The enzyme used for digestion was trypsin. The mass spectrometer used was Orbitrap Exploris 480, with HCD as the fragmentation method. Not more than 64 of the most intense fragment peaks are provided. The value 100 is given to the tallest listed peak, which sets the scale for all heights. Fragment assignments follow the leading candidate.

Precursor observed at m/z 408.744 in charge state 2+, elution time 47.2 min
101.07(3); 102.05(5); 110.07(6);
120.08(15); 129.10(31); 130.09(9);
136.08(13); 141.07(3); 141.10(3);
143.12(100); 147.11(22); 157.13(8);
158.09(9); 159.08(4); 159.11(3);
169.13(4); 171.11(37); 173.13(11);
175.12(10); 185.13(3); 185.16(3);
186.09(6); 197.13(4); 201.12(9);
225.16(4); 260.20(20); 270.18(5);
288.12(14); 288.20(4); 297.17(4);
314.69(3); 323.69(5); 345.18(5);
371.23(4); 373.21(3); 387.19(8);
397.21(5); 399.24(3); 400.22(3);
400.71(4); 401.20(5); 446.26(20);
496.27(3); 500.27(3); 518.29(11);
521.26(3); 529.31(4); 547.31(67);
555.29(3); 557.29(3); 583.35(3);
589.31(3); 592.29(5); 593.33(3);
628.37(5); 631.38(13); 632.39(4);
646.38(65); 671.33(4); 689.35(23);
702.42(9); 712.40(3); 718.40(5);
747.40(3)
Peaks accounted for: y1 = 147.11 | y2 = 260.20 | y4 = 446.26 | y5 = 547.31 | y6 = 646.38 | y6^2 = 323.69 | b2 = 171.11 | b3 = 270.18 | b4 = 371.23 | b6 = 557.29 | y1-H2O = 129.10 | y1-NH3 = 130.09 | y6-H2O = 628.37 | y6-H2O^2 = 314.69 | a2 = 143.12 | internal TG-H2O = 141.07 | internal TG = 159.08 | internal VT-CO = 173.13 | internal VT = 201.12 | internal TGE = 288.12 | internal VTGE = 387.19 | internal TGEI = 401.20 | imm. E = 102.05
Top candidate: GLVTGEIK
Chance of being right: 95%
Mods: none; Theoretical neutral mass: 815.4753 Da; Matched intensity: 67%; Bonds covered: 5 of 7; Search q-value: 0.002; Measured neutral mass: 815.473 Da; Residues the ladder does not order: G1-L2, G5-E6